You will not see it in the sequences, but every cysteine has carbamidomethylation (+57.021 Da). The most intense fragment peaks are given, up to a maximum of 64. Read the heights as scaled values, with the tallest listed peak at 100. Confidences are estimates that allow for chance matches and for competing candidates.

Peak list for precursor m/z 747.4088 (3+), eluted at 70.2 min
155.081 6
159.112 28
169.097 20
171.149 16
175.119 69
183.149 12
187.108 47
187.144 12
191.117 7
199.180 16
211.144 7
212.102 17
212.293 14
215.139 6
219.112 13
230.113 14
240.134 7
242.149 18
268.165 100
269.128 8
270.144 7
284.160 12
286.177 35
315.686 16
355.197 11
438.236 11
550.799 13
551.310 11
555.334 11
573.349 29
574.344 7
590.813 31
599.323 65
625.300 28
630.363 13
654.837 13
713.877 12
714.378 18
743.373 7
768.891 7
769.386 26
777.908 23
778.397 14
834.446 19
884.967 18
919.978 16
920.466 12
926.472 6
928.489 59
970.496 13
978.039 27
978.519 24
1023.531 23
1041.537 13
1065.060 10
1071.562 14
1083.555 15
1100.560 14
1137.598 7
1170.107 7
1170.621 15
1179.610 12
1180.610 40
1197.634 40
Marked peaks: nothing assigned
Top hit: no reliable match
Neutral mass: 2239.205 Da

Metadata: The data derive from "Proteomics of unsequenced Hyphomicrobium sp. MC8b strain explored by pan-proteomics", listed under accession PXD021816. Species sampled: Hyphomicrobium sp. MC8b. Protein cleavage by trypsin. Recorded on Q Exactive HF.